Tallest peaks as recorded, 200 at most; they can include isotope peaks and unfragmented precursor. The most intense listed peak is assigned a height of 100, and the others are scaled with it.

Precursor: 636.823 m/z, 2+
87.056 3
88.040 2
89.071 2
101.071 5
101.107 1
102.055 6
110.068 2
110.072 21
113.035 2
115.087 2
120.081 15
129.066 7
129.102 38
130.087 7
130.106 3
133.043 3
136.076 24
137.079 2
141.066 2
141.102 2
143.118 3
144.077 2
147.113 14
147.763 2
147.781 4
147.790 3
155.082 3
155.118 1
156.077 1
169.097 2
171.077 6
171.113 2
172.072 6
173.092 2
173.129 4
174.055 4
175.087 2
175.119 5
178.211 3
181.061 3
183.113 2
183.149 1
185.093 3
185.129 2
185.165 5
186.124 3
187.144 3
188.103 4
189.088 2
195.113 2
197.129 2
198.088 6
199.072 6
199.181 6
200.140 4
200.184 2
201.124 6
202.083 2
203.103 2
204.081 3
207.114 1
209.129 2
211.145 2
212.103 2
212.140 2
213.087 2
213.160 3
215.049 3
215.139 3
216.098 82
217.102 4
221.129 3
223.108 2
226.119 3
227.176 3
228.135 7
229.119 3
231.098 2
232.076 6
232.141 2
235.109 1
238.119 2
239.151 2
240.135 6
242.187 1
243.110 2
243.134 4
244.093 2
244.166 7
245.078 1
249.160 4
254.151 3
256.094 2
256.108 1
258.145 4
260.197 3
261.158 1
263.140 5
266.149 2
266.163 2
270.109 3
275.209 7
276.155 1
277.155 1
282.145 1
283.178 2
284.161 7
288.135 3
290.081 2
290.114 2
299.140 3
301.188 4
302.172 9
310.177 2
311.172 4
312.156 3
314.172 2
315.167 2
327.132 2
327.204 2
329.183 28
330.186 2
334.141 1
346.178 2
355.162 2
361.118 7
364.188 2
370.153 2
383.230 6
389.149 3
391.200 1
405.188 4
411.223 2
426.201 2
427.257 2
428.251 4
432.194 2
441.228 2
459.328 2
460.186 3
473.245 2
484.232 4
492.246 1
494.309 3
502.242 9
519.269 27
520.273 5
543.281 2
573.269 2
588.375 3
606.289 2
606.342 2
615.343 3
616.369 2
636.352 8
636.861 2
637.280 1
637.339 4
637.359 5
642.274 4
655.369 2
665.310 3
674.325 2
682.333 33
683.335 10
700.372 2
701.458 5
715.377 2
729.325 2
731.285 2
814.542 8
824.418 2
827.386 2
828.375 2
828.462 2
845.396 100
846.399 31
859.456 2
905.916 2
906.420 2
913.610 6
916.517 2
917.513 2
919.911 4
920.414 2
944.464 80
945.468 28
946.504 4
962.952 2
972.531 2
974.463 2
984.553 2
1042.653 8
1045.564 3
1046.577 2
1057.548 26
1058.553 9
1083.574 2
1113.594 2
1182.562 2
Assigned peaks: no ion series assigned
Proposed peptide: no confident match
Precursor neutral mass: 1271.631 Da

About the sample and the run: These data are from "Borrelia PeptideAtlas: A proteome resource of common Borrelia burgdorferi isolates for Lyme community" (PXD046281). This one is from Borreliella burgdorferi. Recorded for this sample: run type: fraction series; strain: B31-5A4; extract: total proteome, high pH reversed-phase fractionation; fraction: fraction 12.